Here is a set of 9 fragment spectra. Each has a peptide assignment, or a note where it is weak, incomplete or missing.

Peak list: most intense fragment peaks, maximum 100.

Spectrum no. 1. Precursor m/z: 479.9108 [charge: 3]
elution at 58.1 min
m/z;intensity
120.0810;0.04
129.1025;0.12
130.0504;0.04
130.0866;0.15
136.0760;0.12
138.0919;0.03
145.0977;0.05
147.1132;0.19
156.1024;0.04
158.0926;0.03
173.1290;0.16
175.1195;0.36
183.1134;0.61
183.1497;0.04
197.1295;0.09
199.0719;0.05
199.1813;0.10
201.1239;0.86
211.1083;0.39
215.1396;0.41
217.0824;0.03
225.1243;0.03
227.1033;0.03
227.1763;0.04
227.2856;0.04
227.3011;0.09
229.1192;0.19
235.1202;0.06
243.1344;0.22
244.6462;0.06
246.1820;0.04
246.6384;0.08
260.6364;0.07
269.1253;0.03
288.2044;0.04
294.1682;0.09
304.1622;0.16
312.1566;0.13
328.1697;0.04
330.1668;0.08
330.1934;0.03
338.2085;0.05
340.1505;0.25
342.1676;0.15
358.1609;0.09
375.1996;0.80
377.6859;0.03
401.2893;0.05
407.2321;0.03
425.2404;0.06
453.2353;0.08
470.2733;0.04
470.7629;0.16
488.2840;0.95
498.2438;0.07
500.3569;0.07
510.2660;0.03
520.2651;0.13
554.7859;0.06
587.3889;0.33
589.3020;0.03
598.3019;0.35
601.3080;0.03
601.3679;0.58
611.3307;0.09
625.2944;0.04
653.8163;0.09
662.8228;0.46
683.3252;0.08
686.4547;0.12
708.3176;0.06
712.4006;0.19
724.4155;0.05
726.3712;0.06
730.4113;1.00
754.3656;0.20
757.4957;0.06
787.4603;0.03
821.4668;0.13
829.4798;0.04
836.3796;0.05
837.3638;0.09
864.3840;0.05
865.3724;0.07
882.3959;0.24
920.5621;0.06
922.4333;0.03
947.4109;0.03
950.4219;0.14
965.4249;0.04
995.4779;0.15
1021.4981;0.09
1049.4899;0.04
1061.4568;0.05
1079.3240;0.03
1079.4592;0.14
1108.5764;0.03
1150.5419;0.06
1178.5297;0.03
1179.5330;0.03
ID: IESLIQEDQNVK, carrying a sodium ion in place of a proton (+21.982 Da) at an undetermined site
Match probability: 0.90
Identified fragments: {"y1-H2O": 129.10, "y1-NH3": 130.09, "y1": 147.11, "a2": 215.14, "b2-H2O": 225.12, "b2": 243.13, "y4++": 244.65, "y2": 246.18, "b3-H2O": 312.16, "b3": 330.17, "b4-H2O": 425.24, "y4-H2O": 470.27, "y4": 488.28, "y8++": 498.24, "y9++": 554.79, "y10-H2O++": 589.30, "y10++": 598.30, "y5": 625.29, "y11-H2O++": 653.82, "y11++": 662.82, "y7-H2O": 864.38, "y7-NH3": 865.37, "y7": 882.40, "y8": 995.48}

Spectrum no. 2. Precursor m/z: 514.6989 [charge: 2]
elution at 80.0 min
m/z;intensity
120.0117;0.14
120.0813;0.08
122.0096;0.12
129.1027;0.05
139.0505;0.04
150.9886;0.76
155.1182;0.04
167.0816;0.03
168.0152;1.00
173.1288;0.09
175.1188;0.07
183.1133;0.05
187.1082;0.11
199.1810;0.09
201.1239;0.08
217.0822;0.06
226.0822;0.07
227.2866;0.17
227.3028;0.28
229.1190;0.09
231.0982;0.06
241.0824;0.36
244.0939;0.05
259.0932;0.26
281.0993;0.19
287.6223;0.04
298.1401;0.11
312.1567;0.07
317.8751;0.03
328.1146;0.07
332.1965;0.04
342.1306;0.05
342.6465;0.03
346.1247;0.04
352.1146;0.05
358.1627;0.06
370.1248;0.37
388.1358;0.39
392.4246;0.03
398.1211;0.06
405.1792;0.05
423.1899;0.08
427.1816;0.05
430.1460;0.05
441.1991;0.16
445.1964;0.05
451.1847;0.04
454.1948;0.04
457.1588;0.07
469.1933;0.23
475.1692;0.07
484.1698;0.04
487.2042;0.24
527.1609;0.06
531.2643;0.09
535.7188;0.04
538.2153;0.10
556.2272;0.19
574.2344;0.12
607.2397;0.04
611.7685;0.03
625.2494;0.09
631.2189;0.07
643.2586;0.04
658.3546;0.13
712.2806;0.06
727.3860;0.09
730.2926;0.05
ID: EEEVSSSLC(+45.99)
Match probability: 0.99
Identified fragments: {"y1": 168.02, "internal SL-CO": 173.13, "internal SL-H2O": 183.11, "internal VS": 187.11, "internal SL": 201.12, "internal EV": 229.12, "a2": 231.10, "b2-H2O": 241.08, "b2": 259.09, "y2": 281.10, "internal EEV": 358.16, "b3-H2O": 370.12, "b3": 388.14, "internal EEVS": 445.20, "b4-H2O": 469.19, "b4": 487.20, "b5-H2O": 556.23, "b5": 574.23, "b6-H2O": 643.26, "b7-H2O": 730.29}

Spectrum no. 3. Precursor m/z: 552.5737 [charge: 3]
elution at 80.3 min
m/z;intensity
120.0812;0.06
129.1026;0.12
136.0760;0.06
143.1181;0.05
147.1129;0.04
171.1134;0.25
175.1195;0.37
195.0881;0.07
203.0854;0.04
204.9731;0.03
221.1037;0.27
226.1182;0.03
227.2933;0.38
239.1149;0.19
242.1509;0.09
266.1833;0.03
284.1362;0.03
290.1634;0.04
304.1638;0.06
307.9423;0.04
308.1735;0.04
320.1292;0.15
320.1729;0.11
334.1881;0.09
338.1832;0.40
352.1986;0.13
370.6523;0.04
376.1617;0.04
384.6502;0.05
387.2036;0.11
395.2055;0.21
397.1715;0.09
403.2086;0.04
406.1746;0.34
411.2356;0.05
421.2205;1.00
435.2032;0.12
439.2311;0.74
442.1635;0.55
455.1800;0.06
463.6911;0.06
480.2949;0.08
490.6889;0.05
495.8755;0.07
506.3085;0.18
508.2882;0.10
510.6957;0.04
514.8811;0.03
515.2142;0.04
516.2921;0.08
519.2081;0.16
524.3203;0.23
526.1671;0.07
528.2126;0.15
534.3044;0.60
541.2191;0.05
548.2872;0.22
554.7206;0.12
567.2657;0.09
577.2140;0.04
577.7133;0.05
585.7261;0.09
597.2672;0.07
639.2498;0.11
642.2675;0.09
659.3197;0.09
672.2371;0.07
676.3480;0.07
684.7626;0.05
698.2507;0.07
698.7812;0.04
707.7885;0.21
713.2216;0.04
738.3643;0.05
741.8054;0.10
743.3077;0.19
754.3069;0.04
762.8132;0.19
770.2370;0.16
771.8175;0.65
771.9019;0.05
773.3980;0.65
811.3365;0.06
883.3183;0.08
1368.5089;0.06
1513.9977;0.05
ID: LGAMLDEDPQLMER + a calcium ion in place of two protons (+37.947 Da) (site open)
Match probability: 0.90
Identified fragments: {"a2": 143.12, "b2": 171.11, "y1": 175.12, "b3": 242.15, "y2": 304.16, "y6++": 387.20, "y3": 435.20, "y12+++": 495.88, "y13+++": 514.88, "y13+++ isotope": 515.21, "y4": 548.29, "y9-NH3++": 577.21, "y9-NH3++ isotope": 577.71, "y9++": 585.73, "b6": 639.25, "y10++": 642.27, "y5-NH3": 659.32, "y5": 676.35, "y11-H2O++": 698.78, "y11++": 707.79, "y12++": 743.31, "y13-H2O++": 762.81, "y13++": 771.82, "y6": 773.40, "b8": 883.32}

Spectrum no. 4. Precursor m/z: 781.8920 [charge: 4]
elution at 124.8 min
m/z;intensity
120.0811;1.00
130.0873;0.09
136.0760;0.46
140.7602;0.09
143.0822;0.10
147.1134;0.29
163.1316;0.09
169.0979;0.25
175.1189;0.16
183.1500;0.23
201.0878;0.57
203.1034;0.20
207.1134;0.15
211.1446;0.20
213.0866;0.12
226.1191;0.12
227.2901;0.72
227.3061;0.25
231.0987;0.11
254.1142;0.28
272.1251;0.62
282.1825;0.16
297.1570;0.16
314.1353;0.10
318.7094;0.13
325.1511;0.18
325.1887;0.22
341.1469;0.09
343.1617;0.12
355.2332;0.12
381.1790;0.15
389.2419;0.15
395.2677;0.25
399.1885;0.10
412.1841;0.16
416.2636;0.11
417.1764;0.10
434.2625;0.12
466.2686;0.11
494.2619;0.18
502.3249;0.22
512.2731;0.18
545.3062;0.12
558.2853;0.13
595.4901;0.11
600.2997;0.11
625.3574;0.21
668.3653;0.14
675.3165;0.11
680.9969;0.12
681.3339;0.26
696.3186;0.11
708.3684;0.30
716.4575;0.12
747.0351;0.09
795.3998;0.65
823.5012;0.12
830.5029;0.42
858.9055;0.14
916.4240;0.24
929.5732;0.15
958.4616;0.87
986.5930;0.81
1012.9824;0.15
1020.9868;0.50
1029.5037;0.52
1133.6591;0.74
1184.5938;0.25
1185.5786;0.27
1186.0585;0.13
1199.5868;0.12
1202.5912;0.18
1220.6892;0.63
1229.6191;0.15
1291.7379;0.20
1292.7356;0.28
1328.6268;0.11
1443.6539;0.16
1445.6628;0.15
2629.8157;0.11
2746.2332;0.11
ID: ETPAIILQFAPLNSSVDEGFW(+3.99)HSFSSLK
Match probability: 0.35
Identified fragments: {"imm. F": 120.08, "y1-NH3": 130.09, "y1": 147.11, "a2": 203.10, "b2-H2O": 213.09, "b2": 231.10, "internal PAI": 282.18, "internal PLN": 325.19, "internal ILQ": 355.23, "b4-H2O": 381.18, "internal PAII": 395.27, "b4": 399.19, "y4": 434.26, "b5-H2O": 494.26, "b5": 512.27, "y10++": 600.30, "b6": 625.36, "y6": 668.37, "y18+++": 681.00, "y18+++ isotope": 681.33, "y15++": 858.91, "y18++": 1020.99, "y10": 1199.59, "y11": 1328.63, "y12": 1443.65}

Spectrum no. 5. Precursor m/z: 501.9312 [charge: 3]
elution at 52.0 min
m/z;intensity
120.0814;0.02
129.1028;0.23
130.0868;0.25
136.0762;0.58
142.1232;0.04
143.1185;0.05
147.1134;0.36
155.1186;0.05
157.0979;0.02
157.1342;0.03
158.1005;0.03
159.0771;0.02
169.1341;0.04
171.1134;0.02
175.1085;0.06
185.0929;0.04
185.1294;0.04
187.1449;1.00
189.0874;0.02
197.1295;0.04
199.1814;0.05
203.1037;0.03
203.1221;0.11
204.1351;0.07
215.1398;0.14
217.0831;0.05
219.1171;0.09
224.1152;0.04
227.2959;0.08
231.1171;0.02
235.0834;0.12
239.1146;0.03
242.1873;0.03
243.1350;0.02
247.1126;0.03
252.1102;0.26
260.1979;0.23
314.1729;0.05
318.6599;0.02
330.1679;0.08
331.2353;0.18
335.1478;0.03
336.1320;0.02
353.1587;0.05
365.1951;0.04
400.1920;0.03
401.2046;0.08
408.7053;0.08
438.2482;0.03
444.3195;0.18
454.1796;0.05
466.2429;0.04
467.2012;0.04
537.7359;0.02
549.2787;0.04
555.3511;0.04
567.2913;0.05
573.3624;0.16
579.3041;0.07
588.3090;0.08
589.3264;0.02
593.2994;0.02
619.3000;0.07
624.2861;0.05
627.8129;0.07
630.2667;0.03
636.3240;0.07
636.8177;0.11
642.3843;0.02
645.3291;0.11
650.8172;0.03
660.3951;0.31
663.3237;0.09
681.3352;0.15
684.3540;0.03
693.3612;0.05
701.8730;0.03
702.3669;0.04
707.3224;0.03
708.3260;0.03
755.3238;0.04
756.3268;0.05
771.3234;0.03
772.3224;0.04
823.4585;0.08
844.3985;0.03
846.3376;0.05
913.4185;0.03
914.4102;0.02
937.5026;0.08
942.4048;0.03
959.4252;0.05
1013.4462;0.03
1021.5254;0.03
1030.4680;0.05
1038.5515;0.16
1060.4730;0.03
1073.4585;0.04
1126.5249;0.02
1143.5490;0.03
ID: TLNHTNYSELALK
Match probability: 0.99
Identified fragments: {"y1-H2O": 129.10, "y1-NH3": 130.09, "imm. Y": 136.08, "y1": 147.11, "internal LA-CO": 157.13, "internal LA": 185.13, "a2": 187.14, "internal SE-CO": 189.09, "b2-H2O": 197.13, "b2": 215.14, "internal SE": 217.08, "internal NH-CO": 224.12, "internal HT": 239.11, "y2-H2O": 242.19, "internal EL": 243.14, "internal NH": 252.11, "y2": 260.20, "internal ELA": 314.17, "internal SEL": 330.17, "y3": 331.24, "internal NHT-H2O": 335.15, "internal NHT": 353.16, "internal LNH": 365.20, "internal SELA": 401.20, "a4": 438.25, "y4": 444.32, "b4": 466.24, "internal NHTN": 467.20, "b5-H2O": 549.28, "y5-H2O": 555.35, "b5": 567.29, "y5": 573.36, "y10-H2O++": 579.30, "y10++": 588.31, "y11-H2O++": 636.32, "y11-NH3++": 636.82, "y6-H2O": 642.38, "y11++": 645.33, "y6": 660.40, "b6-H2O": 663.32, "b6": 681.34, "y12-NH3++": 693.36, "y12++": 701.87, "y7": 823.46, "b7": 844.40, "b8-H2O": 913.42, "b8-NH3": 914.41, "y8": 937.50, "y9-NH3": 1021.53, "y9": 1038.55, "b9": 1060.47}

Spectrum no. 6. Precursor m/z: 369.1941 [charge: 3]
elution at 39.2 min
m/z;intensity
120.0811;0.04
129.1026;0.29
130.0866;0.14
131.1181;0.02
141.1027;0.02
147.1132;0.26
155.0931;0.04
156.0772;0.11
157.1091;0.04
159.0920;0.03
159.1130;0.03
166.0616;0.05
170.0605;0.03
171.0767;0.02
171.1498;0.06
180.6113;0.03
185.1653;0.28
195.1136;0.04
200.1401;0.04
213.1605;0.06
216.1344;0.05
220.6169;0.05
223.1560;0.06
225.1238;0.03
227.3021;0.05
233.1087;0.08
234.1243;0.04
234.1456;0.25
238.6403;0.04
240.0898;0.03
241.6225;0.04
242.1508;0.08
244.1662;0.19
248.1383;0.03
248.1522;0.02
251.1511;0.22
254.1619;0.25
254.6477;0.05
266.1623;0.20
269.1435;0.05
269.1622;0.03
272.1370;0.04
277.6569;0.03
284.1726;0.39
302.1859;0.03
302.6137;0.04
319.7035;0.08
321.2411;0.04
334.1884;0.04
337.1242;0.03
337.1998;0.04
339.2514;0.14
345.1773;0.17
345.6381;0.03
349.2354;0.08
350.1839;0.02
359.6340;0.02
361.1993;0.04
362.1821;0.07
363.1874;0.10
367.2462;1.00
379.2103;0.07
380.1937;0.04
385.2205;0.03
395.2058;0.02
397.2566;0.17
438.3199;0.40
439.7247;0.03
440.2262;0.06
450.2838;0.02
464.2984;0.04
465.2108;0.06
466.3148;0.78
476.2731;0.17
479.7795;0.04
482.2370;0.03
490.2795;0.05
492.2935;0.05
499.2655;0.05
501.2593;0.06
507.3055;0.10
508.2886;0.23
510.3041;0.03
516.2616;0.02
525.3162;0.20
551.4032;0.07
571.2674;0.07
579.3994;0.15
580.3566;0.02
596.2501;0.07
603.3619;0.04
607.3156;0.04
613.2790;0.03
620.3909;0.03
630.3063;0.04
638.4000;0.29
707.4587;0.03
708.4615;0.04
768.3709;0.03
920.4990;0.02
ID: N(+0.98)LRNMLESK
Match probability: 0.50
Could also be: NLRN(+0.98)MLESK (confidence 0.40)
The doubt is over which residue is modified.
Identified fragments, taking the likeliest candidate: {"y1-H2O": 129.10, "y1-NH3": 130.09, "y1": 147.11, "y2-H2O": 216.13, "y2": 234.15, "y4++": 238.64, "b4-NH3++": 241.62, "y3-H2O": 345.18, "y3": 363.19, "b3": 385.22, "y4": 476.27, "b4-NH3": 482.24, "b4": 499.27, "y5": 607.32, "b5-NH3": 613.28, "b5": 630.31}

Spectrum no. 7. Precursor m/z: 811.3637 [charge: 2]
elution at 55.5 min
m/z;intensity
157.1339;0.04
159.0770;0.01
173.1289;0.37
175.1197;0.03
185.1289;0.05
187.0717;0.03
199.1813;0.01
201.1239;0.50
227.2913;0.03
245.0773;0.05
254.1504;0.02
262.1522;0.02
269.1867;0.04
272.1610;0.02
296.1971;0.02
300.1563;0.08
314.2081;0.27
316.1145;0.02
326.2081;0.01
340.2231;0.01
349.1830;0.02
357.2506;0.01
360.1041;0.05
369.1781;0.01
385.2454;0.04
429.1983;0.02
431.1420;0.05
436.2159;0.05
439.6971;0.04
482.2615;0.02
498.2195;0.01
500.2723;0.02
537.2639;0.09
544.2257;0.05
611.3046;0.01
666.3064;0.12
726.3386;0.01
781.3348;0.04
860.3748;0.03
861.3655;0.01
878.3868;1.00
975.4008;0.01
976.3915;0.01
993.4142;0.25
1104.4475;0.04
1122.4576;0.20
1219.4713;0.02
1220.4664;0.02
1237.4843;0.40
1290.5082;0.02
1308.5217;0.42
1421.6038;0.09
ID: SLLADEDPDETSSSR
Match probability: 0.99
Identified fragments: {"internal LA-CO": 157.13, "internal AD-CO": 159.08, "a2": 173.13, "y1": 175.12, "internal LA": 185.13, "internal AD": 187.07, "b2": 201.12, "internal DE": 245.08, "y2": 262.15, "b3-H2O": 296.20, "internal LAD": 300.16, "b3": 314.21, "internal ADE": 316.11, "y3": 349.18, "a4": 357.25, "internal DED": 360.10, "b4": 385.25, "internal LADE": 429.20, "internal ADED": 431.14, "y4": 436.22, "y8++": 439.70, "b5-H2O": 482.26, "b5": 500.27, "y5": 537.26, "b6-H2O": 611.30, "y6": 666.31, "b7-H2O": 726.34, "y7": 781.33, "y8-H2O": 860.37, "y8-NH3": 861.37, "y8": 878.39, "y9-H2O": 975.40, "y9-NH3": 976.39, "y9": 993.41, "y10-H2O": 1104.45, "y10": 1122.46, "y11-H2O": 1219.47, "y11-NH3": 1220.47, "y11": 1237.48, "y12-H2O": 1290.51, "y12": 1308.52, "y13": 1421.60}

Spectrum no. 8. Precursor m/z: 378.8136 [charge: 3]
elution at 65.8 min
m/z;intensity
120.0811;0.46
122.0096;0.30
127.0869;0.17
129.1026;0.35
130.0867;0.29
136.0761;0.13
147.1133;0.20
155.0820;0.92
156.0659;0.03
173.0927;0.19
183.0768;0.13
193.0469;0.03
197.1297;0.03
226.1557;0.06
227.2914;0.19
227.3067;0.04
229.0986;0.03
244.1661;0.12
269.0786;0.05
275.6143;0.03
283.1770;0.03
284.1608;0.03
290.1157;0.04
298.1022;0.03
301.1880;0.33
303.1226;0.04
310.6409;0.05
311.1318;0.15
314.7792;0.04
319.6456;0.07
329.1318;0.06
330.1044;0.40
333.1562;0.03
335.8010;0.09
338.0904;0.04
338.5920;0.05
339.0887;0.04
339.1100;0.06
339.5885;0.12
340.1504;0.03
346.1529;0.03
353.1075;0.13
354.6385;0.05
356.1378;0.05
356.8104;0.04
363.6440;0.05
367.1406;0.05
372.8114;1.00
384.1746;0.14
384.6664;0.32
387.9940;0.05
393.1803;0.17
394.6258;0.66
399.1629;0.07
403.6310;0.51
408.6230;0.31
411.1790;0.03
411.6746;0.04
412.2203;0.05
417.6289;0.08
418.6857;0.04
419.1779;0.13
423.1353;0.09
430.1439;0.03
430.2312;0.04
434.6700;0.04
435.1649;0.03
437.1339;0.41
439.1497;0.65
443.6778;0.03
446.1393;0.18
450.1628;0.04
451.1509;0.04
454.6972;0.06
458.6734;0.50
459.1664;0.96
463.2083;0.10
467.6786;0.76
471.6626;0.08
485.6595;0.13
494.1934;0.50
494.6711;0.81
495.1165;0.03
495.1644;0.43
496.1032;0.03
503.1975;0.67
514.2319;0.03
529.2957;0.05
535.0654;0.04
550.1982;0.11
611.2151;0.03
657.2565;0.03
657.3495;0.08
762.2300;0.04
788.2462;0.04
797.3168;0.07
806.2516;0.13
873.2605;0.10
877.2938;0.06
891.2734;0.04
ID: no reliable match

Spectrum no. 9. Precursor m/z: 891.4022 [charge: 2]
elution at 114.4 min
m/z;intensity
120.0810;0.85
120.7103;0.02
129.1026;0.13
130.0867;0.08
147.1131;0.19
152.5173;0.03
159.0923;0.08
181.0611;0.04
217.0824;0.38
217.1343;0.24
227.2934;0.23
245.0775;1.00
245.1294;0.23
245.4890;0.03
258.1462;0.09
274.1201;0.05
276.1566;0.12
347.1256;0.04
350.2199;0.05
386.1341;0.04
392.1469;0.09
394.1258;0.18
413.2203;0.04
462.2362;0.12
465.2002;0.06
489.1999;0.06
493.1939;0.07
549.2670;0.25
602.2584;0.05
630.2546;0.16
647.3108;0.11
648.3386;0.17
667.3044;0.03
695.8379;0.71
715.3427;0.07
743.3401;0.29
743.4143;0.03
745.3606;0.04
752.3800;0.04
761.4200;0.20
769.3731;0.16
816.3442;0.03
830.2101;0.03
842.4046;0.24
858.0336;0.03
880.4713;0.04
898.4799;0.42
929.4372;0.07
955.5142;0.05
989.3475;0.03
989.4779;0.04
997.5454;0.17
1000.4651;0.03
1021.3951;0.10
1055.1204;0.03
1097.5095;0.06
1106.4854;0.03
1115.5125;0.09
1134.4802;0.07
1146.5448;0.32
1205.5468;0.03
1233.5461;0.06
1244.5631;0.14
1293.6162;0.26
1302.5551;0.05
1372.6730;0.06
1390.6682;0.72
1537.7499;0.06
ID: DEFPFC(+45.99)VHLVSWEK
Match probability: 0.99
Identified fragments: {"imm. F": 120.08, "y1-H2O": 129.10, "y1-NH3": 130.09, "y1": 147.11, "imm. W": 159.09, "a2": 217.08, "internal FP-CO": 217.13, "b2": 245.08, "internal FP": 245.13, "y2-H2O": 258.15, "internal SW": 274.12, "y2": 276.16, "internal VHL": 350.22, "internal C(+45.99)VH": 386.13, "b3": 392.15, "internal PFC(+45.99)": 394.13, "y3": 462.24, "b4": 489.20, "internal PFC(+45.99)V": 493.19, "y4": 549.27, "internal PFC(+45.99)VH": 630.25, "y10++": 647.31, "y5": 648.34, "y11++": 695.84, "internal PFC(+45.99)VHL": 743.34, "y6-H2O": 743.41, "y6": 761.42, "y12++": 769.37, "y7-H2O": 880.47, "y7": 898.48, "y8": 997.55, "b8": 1021.40, "a9": 1106.49, "b9": 1134.48, "y9": 1146.54, "a10": 1205.55, "b10": 1233.55, "y10": 1293.62, "y11": 1390.67, "y12": 1537.75}

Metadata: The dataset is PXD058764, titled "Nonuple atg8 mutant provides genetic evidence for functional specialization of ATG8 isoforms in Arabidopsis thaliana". The sample was sourced from Arabidopsis thaliana. Seedlings in ½ MS or nitrogen-free ½ MS overnight, 50 µM biotin 1 h; streptavidin pull-down, on-bead trypsin digestion; nanoLC C18 120 min gradient, Orbitrap Exploris 480 DDA with FAIMS (CV −45/−60/−75 V). The sample: strain: Col-0; material: seedlings, 7-day-old; extract: streptavidin pull-down of biotinylated proteins, on-bead trypsin digest. Proteolysis: trypsin. Data were collected with HCD fragmentation on Orbitrap Exploris 480.